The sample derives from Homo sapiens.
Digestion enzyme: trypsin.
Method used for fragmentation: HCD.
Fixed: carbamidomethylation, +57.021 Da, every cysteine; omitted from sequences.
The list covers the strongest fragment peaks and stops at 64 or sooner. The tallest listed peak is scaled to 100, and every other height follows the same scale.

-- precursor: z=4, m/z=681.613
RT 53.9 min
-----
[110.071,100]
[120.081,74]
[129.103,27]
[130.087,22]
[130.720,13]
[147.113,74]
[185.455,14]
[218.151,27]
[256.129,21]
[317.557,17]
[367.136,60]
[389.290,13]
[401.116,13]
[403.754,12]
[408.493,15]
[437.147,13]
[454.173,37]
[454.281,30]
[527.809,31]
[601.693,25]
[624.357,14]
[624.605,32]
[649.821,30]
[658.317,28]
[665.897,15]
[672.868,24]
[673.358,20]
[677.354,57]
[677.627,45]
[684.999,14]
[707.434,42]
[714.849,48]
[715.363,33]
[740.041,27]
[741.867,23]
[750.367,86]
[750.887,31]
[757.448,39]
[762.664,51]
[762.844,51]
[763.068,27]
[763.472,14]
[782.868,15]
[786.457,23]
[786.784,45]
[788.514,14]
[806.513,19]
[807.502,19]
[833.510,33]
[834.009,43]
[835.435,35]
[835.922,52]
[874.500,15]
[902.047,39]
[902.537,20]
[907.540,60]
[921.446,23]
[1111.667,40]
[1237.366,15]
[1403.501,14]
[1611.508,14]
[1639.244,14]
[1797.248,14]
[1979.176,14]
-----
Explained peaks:
- y1 +K, 147.113
- y2 +A, 218.151
- y7²⁺, 403.754
- y8 +T, 907.540
- y9²⁺ +F, 527.809
- y17³⁺, 601.693
- b3 +DNH, 367.136
- b4 +S, 454.173
- b12²⁺, 658.317
- b13²⁺ +L, 714.849
- b14²⁺ +A, 750.367
- y1-H2O, 129.103
- y1-NH3, 130.087
- b4-NH3, 437.147
- b14-NH3²⁺, 741.867
- prec-NH3⁴⁺, 677.354
- H immonium, 110.071
- F immonium, 120.081
Best match: DNHSPEIQHGSLLALGFTVGRYLAK
Confidence in the match: good, 90%
Lower-ranked matches: nothing close
Molecular formula: C122H191N35O36
Explained intensity: 41%
Protein: Proteasome adapter and scaffold protein ECM29 (ECPAS, Q5VYK3)